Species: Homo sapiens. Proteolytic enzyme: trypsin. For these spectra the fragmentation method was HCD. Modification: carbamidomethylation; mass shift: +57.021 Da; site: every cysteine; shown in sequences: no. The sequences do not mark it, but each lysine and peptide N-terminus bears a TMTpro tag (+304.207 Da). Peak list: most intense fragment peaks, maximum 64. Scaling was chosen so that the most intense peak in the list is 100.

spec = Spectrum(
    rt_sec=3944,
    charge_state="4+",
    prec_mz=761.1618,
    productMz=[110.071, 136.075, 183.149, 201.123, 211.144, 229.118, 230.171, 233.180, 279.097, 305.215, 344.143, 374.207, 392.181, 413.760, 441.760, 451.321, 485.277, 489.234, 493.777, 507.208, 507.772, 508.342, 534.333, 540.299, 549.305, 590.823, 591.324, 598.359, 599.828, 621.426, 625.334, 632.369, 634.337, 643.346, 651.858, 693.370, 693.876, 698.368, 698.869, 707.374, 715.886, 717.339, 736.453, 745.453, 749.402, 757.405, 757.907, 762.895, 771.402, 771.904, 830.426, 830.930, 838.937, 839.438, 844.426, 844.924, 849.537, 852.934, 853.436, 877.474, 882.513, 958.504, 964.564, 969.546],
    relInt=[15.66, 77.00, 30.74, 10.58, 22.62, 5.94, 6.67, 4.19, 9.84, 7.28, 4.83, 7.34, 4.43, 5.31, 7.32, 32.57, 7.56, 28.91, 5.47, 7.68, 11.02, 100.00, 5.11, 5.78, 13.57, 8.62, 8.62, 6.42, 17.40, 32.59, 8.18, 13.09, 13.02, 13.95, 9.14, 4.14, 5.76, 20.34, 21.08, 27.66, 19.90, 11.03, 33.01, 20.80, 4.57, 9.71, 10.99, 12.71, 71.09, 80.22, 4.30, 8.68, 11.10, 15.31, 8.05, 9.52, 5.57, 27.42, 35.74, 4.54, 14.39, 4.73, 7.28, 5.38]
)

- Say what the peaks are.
  y(2) = 508.342, b(11)(2+) M+1 = 771.904, Imm-Y = 136.075, b(11)(2+) = 771.402, b(12)(2+) M+1 = 853.436, y(4) = 736.453, y(3) = 621.426, y(1) = 451.321, internal PL-CO = 183.149, internal PLYD = 489.234, b(10)(2+) = 707.374, b(12)(2+) = 852.934, internal PL = 211.144, b(10)-H2O(2+) M+1 = 698.869, b(4) = 745.453, b(10)-H2O(2+) = 698.368, b(8)(2+) = 599.828, Imm-H = 110.071, b(5) = 882.513, b(9)(2+) = 643.346, b(7)(2+) = 549.305, b(3) = 632.369, b(9)-H2O(2+) = 634.337, b(11)-NH3(2+) = 762.895, internal DL-CO = 201.123, internal YD = 279.097, b(12)-NH3(2+) M+1 = 844.924, b(8)-H2O(2+) M+1 = 591.324, b(8)-H2O(2+) = 590.823, b(12)-NH3(2+) = 844.426, internal YDLD = 507.208, b(6)(2+) = 485.277, internal YPL = 374.207, b(5)(2+) = 441.760, intact tag = 305.215, y(6) = 964.564, internal DL = 229.118, b(7)-H2O(2+) = 540.299, y(5) = 849.537, b(6) = 969.546, internal DLD = 344.143, internal LYD = 392.181

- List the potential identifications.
  AQQIHSQTSQQYPLYDLDLGK
Est. probability: 0.99

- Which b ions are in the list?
  b3, b4, b5, b6, b7, b8, b9, b10, b11 and b12.

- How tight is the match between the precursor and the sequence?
  The error is +2.2 ppm, given a calculated m/z of 761.1602.